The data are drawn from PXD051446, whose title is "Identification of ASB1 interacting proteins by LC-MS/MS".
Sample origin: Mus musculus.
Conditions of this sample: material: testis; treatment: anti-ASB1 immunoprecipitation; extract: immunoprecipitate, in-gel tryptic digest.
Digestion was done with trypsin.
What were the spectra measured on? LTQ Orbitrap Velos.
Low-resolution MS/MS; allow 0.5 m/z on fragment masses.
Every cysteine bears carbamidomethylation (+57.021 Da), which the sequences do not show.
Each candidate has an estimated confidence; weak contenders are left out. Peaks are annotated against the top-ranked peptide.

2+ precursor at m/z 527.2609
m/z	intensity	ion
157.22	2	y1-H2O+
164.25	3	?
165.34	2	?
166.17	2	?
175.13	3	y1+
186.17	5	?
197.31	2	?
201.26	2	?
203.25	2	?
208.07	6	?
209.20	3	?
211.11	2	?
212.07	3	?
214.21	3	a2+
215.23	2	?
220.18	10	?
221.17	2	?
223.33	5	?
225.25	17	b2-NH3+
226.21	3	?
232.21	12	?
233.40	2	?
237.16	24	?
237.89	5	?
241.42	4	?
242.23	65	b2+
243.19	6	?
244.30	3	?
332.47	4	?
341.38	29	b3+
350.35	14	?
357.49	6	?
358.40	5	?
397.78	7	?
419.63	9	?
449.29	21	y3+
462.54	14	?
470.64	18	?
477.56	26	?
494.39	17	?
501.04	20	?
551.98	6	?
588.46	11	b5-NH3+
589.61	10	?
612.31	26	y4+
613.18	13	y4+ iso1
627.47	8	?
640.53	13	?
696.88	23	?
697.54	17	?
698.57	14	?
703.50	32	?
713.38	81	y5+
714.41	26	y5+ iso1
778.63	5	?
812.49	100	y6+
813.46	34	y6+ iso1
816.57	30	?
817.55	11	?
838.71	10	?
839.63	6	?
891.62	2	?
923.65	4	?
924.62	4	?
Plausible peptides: {"LQVTYNCR": "confident, 99%"}
Formula: C44H72N14O14S | Calculated monoisotopic mass: 1052.5073 Da | Error: -0.1 ppm | Matched intensity: 49% | From protein: Retrotransposon-derived protein PEG10 (Peg10, Q7TN75) | Species: Mus musculus | Measured neutral mass: 1052.507 Da